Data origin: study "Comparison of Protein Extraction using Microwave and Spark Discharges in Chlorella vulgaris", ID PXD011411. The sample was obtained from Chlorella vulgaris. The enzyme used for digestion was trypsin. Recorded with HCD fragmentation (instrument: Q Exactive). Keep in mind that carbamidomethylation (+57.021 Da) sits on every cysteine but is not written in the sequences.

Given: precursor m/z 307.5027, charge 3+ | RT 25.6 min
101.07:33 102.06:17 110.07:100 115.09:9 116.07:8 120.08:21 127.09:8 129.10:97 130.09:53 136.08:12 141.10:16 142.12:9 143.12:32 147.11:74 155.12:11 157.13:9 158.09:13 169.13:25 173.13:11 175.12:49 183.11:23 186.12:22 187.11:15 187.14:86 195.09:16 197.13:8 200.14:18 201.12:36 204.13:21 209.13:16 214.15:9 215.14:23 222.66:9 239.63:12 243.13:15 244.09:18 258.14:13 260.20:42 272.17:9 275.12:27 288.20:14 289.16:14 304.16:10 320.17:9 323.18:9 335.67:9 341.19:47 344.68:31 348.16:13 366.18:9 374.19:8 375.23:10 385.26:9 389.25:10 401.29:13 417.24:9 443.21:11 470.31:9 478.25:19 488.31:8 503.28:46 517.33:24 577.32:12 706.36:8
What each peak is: 147.11 = y1 +K, 204.13 = y2 +G, 341.19 = y3 +H, 478.25 = y4 +H, 239.63 = y4++, 577.32 = y5 +V, 289.16 = y5++, 706.36 = y6 +E, 215.14 = b2 +TL, 129.10 = y1-H2O, 130.09 = y1-NH3, 186.12 = y2-H2O, 187.11 = y2-NH3, 323.18 = y3-H2O, 344.68 = y6-H2O++, 197.13 = b2-H2O, 187.14 = a2, 348.16 = internal EVH-H2O, 366.18 = internal EVH, 374.19 = internal VHH, 102.06 = E immonium, 110.07 = H immonium
Interpretation: TLEVHHGK, probability 99%
PTMs: none
Formula: C40H65N13O12
Matched intensity: 50%
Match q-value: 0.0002
Protein match: superoxide dismutase (D9Q98_001552, A0A9D4TV03)
Position in protein: 24-31
Taxon: Chlorella vulgaris
Neutral mass: 919.486 Da